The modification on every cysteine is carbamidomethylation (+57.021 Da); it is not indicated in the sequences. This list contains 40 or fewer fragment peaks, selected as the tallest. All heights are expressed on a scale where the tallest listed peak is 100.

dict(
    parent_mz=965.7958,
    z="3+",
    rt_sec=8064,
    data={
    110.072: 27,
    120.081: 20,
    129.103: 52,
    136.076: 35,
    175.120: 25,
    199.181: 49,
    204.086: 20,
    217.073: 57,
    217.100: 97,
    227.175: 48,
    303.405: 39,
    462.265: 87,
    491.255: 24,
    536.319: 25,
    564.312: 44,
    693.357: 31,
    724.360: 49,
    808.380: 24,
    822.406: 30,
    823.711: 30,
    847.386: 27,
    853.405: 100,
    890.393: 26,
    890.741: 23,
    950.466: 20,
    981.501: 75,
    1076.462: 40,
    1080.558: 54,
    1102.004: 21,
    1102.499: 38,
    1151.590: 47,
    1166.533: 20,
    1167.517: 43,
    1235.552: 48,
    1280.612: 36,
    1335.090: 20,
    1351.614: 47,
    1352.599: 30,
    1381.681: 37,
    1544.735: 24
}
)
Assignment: LLEAHEEQNSEAYTEAVKEFDSISR (almost certain)
Calculated mass: 2894.3570 Da; Error: +3.0 ppm; Intensity explained: 68%; Cleavages seen: 16 of 24; Source protein: Beta-soluble NSF attachment protein (NAPB, Q9H115); Location: 247-271; Observed mass: 2894.366 Da
Labelled peaks:
y7 853.405
y4 462.265
y8 981.501
y9 1080.558
a2 199.181
y6 724.360
b2 227.175
y10 1151.590
b12 1351.614
b5 564.312
y19^2+ isotope 1102.499
y12 1381.681
imm(Y) 136.076
b6 693.357
b24-NH3^2+ 1352.599
b7 822.406
y22^3+ 847.386
imm(H) 110.072
y1 175.120
a5 536.319
b14^2+ 808.380
y13 1544.735
y8^2+ 491.255
y19^2+ 1102.004
imm(F) 120.081
b8 950.466
y23^2+ 1335.090
y20^2+ 1166.533

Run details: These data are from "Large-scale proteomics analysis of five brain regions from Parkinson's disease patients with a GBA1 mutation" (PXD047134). In terms of species, the sample is from Homo sapiens. Experimental condition: material: brain tissue; clinical group: idiopathic Parkinson's disease. Proteins were subjected to digestion with trypsin. The peptide ions were fragmented by HCD; the mass spectrometer was Q Exactive HF.